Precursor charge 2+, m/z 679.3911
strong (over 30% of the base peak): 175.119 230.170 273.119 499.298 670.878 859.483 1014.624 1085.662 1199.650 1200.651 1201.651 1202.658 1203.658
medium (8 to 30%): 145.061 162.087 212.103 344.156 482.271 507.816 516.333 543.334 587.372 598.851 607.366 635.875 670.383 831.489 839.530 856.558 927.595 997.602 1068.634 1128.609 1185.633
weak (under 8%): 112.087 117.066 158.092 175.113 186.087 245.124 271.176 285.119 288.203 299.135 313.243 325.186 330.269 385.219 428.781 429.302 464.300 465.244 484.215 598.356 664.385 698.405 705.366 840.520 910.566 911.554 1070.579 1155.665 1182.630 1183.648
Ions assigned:
* 175.119 = y1 +R
* 288.203 = y2 +L
* 499.298 = y4 +PN
* 856.558 = y5 +K[+229.1629]
* 428.781 = y5 2+
* 927.595 = y6 +A
* 464.300 = y6 2+
* 1014.624 = y7 +S
* 507.816 = y7 2+
* 1085.662 = y8 +A
* 543.334 = y8 2+
* 607.366 = y9 2+ +Q
* 635.875 = y10 2+ +G
* 145.061 = b2 +SG
* 273.119 = b3 +Q
* 344.156 = b4 +A
* 859.483 = b7 +SAK[+229.1629]
* 1070.579 = b9 +PN
* 158.092 = y1-NH3
* 271.176 = y2-NH3
* 385.219 = y3-NH3
* 482.271 = y4-NH3
* 839.530 = y5-NH3
* 910.566 = y6-NH3
* 997.602 = y7-NH3
* 1068.634 = y8-NH3
* 598.356 = y9-H2O 2+
* 598.851 = y9-NH3 2+
* 484.215 = b6-H2O
* 117.066 = a2
* 245.124 = a3
* 831.489 = a7
* 670.383 = precursor-H2O 2+
* 670.878 = precursor-NH3 2+
* 186.087 = int GQ
* 212.103 = int PN
* 325.186 = int PNL
* 429.302 = int AK[+229.1629]
* 516.333 = int SAK[+229.1629]
* 587.372 = int ASAK[+229.1629]
* 112.087 = immonium R-NH3
* 230.170 = tag ion
Proposed sequence: SGQASAK[+229.1629]PNLR (confidence 0.99)
Elemental formula: C54[13C]4H101N18[15N]O18; Theoretical neutral mass: 1356.7677 Da; Error: -0.0 ppm; Share of listed intensity explained: 62%; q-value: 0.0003; Protein's organism: Mus musculus

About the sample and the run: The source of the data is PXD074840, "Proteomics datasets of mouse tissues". Organism of origin: Mus musculus. Tissue-resolved proteome and N-glycoproteome atlas of adult male and female C57BL/6N mice across many tissues. Each tissue was analysed as a TMT 11-plex set of five males and five females plus a pooled reference. Recorded for this sample: strain: C57BL/6N; sex: male and female mixed in TMT set. Digestion enzyme: trypsin. Data were collected with HCD fragmentation on Orbitrap Exploris 240.